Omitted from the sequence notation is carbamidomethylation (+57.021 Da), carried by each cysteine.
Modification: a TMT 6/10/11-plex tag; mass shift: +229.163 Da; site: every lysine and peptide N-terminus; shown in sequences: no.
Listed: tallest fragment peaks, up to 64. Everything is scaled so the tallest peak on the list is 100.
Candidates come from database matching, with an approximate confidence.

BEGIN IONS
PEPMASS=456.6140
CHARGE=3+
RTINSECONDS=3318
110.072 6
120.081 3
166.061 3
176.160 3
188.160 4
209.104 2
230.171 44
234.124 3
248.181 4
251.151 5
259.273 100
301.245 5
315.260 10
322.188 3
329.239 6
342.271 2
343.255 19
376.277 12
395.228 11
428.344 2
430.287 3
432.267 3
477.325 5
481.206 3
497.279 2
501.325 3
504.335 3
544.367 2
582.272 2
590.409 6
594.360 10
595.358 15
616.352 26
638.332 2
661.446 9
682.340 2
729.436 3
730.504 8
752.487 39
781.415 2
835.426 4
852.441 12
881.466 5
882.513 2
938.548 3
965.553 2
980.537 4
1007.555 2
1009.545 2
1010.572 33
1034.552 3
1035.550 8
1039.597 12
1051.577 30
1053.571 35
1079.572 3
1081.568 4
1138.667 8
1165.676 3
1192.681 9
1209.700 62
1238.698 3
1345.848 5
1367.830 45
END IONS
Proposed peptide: VTADLIQK, carrying a sodium ion in place of a proton (+21.982 Da) at an undetermined site [0.40]; or something unlisted [0.60]
Precursor neutral mass: 1366.820 Da
Fragment annotation:
ion	m/z
cleaved tag	230.171
a1	301.245
b1	329.239
y1	376.277
b2	430.287
b3	501.325
y2	504.335
b4	638.332
y4	730.504
y6	938.548
y7	1039.597
precursor	1367.830

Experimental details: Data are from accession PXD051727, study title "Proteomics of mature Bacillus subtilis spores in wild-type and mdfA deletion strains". Source organism: Bacillus subtilis PY79. The study asks how metabolic differentiation during sporulation, which depends on the mdfA (yjbA) gene, affects the proteome of mature Bacillus subtilis spores. Wild-type and mdfA deletion spores were labelled with two TMT10plex tags (129C and 130N), combined, and split into eight high-pH reversed-phase fractions. Protease used: trypsin. Spectra from Orbitrap Fusion.